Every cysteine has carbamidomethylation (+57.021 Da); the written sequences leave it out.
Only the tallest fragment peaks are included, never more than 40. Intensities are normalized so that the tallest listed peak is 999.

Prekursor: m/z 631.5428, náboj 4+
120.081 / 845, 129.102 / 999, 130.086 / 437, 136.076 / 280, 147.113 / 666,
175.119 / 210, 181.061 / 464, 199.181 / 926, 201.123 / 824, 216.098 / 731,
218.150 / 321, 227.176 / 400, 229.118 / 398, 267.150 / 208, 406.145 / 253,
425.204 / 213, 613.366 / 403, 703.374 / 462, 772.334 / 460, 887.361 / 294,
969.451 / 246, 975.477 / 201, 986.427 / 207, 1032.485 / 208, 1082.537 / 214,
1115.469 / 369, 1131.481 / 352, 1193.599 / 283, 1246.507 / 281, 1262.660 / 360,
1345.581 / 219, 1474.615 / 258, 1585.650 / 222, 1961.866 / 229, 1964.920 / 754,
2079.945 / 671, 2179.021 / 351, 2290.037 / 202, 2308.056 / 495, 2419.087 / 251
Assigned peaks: 147.113: y1 +K | 218.150: y2 +A | 1193.599: y10 | 1964.920: y17 | 2079.945: y18 +N[+0.9840] | 2179.021: y19 +V | 2308.056: y20 +E | 216.098: b2 +SQ | 129.102: y1-H2O | 130.086: y1-NH3 | 201.123: y2-NH3 | 2290.037: y20-H2O | 2419.087: y21-NH3 | 229.118: internal EV | 120.081: imm(F)
Match: SQEVN[+0.9840]GGDRDRDPFDFLNNQAK
ID confidence: medium, 80%

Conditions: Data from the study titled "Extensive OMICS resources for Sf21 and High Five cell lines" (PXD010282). The study covers Spodoptera frugiperda and Trichoplusia ni. Recorded for this sample: strain: Sf21; material: cells; extract: tryptic peptides, high pH reversed-phase prefractionated; method: MaxQuant Andromeda peak list, HCD FTMS. Digest: trypsin. These are deconvoluted peaks, so an ion of higher charge, the precursor included, can appear at its 1+ m/z.